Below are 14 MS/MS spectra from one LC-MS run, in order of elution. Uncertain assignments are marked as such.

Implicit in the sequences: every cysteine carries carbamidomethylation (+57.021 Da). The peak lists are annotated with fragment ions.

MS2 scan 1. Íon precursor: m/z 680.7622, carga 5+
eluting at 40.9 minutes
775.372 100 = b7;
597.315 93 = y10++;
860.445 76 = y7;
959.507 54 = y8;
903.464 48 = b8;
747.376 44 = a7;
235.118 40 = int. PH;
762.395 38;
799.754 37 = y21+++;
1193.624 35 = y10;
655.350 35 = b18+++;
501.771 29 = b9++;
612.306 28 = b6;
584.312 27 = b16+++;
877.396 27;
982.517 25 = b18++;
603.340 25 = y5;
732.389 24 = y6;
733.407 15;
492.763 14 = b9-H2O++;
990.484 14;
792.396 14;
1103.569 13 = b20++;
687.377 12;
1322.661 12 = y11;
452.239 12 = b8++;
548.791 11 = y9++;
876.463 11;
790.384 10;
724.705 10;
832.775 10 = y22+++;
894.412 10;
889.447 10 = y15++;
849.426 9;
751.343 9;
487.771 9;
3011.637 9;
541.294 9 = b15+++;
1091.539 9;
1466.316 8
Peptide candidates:
* SPRPSSYKVILGAHQEVNLEPHVQEIEVSR at M+1 (highly likely, 90%)
Backbone bonds with an ion: 14 of 29

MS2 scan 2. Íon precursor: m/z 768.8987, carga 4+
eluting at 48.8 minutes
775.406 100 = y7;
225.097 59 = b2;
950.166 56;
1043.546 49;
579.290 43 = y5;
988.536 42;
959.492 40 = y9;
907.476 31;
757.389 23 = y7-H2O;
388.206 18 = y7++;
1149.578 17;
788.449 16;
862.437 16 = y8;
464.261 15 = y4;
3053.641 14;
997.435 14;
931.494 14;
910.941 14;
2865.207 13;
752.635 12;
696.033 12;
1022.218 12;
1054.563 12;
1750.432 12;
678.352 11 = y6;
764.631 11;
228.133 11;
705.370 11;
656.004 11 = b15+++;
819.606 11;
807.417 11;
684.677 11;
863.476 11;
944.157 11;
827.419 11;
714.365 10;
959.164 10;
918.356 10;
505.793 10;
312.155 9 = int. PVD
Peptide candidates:
* SHKWDRELISERWKNFPSPVDAAFR at M+1 (highly likely, 85%)
* SHKWDRELISERWKN[Deamidated]FPSPVDAAFR (less likely, 5%)
Deamidation and a 13C precursor both add about 1 Da.
Backbone bonds with an ion: 8 of 24

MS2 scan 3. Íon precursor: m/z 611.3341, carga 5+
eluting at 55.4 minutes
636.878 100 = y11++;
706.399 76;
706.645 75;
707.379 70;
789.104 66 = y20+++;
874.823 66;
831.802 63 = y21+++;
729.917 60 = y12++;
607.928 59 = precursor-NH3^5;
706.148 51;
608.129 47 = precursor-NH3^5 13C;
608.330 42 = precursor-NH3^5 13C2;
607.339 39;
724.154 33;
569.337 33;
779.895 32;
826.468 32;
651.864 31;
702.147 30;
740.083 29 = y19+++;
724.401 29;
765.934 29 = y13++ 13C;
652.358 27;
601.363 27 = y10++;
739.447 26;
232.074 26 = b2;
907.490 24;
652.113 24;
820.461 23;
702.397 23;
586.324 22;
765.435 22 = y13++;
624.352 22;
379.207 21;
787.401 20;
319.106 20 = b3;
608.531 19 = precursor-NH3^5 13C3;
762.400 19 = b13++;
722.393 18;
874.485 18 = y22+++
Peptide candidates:
* CASLQKFGERAFKAWAVARLSQRFPK (highly likely, 90%)
Precursor error: -0.0 ppm; Backbone bonds with an ion: 10 of 25

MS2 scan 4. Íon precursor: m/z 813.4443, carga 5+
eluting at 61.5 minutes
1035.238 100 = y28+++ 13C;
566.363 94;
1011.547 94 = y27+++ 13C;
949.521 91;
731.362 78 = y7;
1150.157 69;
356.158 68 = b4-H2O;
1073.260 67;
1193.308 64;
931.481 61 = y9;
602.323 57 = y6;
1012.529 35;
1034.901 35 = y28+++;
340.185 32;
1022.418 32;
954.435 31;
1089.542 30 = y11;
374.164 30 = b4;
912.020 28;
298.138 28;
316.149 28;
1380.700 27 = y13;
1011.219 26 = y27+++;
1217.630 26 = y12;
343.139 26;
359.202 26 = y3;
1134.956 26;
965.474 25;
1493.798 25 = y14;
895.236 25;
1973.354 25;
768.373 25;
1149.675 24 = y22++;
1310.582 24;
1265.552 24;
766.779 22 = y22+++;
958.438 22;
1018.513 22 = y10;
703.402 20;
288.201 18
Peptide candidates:
* ASQSISSWLAWYQQKPGKAPKLLIYKASSLESGVPSR at M+1 (highly likely, 90%)
Backbone bonds with an ion: 13 of 36

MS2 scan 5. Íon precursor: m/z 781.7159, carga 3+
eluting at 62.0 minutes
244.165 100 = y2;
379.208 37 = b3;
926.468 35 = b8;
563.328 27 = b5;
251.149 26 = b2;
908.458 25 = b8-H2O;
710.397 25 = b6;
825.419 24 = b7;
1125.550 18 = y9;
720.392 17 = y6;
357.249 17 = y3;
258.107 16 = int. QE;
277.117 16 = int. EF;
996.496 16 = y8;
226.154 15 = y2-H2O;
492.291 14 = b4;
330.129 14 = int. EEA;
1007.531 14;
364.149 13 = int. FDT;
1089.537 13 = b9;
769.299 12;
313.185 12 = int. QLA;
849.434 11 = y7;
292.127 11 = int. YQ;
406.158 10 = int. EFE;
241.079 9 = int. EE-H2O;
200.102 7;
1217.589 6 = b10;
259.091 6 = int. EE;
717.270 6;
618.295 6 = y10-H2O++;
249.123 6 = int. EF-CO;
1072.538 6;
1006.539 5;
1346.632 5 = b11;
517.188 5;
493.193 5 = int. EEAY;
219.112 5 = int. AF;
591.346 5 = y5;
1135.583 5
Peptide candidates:
* LHQLAFDTYQEFEEAYIPK at M+1 (highly likely, 90%)
Backbone bonds with an ion: 15 of 18

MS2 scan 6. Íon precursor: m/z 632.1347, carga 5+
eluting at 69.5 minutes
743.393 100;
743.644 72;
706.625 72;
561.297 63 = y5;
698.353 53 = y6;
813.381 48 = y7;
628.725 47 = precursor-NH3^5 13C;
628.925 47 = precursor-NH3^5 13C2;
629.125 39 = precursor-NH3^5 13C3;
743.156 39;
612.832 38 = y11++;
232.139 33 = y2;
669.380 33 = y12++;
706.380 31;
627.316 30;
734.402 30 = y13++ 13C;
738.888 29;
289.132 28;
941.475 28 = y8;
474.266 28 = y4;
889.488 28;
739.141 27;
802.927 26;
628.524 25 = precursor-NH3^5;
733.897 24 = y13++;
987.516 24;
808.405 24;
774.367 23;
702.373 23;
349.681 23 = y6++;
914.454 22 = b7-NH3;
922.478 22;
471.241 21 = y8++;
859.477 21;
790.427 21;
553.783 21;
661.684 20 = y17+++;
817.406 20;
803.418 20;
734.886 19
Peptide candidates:
* WFERLQAIEHELHELGLLKDHSLEGR at M+1 (highly likely, 90%)
Backbone bonds with an ion: 10 of 25

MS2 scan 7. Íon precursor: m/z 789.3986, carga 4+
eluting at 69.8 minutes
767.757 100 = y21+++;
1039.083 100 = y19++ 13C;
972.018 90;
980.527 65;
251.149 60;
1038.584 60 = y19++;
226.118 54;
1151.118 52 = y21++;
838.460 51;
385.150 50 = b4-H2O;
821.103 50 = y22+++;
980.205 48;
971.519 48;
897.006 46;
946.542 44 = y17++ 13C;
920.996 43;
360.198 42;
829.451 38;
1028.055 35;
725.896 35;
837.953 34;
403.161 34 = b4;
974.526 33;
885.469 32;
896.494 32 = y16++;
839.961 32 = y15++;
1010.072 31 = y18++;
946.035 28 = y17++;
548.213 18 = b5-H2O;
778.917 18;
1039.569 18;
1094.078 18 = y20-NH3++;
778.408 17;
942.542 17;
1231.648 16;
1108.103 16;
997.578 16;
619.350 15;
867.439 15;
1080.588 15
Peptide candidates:
* [Gln->pyro-Glu]-QGFSYQCPQGQVIVAVRSIFSKKEGSDR (highly likely, 90%)
Precursor error: -0.4 ppm; Backbone bonds with an ion: 8 of 27

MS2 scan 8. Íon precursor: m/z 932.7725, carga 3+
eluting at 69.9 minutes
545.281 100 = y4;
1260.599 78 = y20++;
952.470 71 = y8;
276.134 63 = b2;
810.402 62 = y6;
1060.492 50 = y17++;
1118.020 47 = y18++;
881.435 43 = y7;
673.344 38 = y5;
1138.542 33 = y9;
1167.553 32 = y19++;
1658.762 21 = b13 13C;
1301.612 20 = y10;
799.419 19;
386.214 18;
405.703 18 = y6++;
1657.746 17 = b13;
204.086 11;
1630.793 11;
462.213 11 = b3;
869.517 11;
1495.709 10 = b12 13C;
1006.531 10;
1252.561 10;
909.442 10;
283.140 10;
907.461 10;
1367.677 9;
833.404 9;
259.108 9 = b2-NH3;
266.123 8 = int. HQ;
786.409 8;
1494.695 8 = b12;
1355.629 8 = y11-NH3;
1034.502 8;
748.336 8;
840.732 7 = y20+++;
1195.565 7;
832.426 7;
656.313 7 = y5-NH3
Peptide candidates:
* FQWVDGSRWNFAYWAAHQPWSR at M+1 (highly likely, 90%)
Backbone bonds with an ion: 11 of 21

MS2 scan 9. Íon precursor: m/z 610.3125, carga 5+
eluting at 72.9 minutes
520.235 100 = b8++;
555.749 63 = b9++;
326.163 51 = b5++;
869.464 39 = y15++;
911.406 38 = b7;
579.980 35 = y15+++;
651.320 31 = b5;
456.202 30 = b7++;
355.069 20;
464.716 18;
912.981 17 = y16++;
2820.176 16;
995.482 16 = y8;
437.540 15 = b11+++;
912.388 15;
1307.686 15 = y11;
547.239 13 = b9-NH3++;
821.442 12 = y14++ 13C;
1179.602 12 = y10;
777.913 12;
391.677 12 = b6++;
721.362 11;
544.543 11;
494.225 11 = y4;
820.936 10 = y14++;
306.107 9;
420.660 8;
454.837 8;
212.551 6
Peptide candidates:
* HRLEDMEQALSPSVFKAIMEKLEMSK (highly likely, 90%)
Precursor error: -0.9 ppm; Backbone bonds with an ion: 12 of 25

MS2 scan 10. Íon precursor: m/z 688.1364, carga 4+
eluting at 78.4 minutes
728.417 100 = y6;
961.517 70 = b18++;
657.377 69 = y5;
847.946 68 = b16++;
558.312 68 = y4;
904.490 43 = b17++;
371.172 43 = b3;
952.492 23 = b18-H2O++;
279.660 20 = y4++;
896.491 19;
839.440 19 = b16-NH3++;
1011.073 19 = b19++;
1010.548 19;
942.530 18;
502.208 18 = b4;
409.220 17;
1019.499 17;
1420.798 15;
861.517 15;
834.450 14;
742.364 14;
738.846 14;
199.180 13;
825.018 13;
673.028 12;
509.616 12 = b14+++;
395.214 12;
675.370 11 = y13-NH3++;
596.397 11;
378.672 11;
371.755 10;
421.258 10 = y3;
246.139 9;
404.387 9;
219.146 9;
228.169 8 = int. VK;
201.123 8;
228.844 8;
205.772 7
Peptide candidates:
* CPLMVKVLDAVRGSPAINVAVHVFR at M+1 (highly likely, 90%)
Backbone bonds with an ion: 10 of 24

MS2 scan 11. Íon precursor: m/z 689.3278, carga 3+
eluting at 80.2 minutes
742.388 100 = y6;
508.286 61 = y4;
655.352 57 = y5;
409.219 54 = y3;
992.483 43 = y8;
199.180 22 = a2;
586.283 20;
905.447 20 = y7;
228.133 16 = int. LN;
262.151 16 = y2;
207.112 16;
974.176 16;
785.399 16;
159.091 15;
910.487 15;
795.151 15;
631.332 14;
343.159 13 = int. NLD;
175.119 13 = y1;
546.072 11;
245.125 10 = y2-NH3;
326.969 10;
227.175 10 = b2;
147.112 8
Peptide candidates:
* LLNLDGTCADSYSFVFSR at M+1 (highly likely, 90%)
Backbone bonds with an ion: 9 of 17

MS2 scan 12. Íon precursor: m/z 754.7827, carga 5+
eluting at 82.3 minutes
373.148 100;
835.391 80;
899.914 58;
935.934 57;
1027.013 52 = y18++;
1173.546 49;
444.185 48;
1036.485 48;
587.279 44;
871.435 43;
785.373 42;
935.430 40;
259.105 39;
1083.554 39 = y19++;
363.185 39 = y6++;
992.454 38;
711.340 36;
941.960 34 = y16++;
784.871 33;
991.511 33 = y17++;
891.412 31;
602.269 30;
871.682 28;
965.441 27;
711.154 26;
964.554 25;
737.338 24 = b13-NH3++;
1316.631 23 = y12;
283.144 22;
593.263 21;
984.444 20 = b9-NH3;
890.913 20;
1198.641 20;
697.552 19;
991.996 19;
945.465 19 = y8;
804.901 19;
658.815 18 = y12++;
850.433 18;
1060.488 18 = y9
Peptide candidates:
* ISSPTETERCIESLIAVFQKYAGKDGYNYTLSK at M+1 (about even, 60%)

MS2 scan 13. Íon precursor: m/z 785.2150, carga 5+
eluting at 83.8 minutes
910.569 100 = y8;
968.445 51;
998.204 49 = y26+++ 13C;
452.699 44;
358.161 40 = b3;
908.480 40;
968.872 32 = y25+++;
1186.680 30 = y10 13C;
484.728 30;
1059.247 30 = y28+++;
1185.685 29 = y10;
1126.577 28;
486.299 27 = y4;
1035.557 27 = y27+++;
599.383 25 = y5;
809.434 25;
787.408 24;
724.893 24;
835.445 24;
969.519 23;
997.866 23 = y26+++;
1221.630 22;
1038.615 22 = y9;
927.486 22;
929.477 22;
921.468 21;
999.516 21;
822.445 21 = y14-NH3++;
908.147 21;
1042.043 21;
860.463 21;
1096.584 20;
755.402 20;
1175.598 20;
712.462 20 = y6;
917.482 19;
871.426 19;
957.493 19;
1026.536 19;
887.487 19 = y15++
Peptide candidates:
* LEDMEQ[Deamidated]ALSPSVFKAIMEKLEMSKFQPTLLTLPR (about even, 60%)
* LEDMEQALSPSVFKAIMEKLEMSKFQPTLLTLPR at M+1 (less likely, 25%)
Deamidation and a 13C precursor both add about 1 Da.

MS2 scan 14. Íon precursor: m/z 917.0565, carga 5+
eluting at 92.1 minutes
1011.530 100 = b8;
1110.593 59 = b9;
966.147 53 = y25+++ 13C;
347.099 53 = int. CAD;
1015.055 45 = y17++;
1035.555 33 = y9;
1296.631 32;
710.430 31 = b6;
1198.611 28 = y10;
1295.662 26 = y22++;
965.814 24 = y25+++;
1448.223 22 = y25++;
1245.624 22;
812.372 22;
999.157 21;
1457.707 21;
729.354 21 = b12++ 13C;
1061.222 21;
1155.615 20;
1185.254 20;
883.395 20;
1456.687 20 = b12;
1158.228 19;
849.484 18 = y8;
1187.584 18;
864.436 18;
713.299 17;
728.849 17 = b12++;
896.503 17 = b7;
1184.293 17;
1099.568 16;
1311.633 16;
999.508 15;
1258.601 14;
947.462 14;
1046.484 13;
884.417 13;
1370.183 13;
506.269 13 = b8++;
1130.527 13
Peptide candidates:
* VRLLNNWDVCADMVGTFTDTEDPAKFKMKYWGVASFLQK (highly likely, 90%)
Precursor error: +2.8 ppm; Backbone bonds with an ion: 11 of 38

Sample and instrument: Material from Homo sapiens was analysed. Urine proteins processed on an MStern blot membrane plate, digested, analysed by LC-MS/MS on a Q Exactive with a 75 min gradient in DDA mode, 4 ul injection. Sample conditions: material: urine; method: MStern blot, Q Exactive, 75 min gradient, DDA. Protein digestion was performed with trypsin. Fragmentation method: HCD.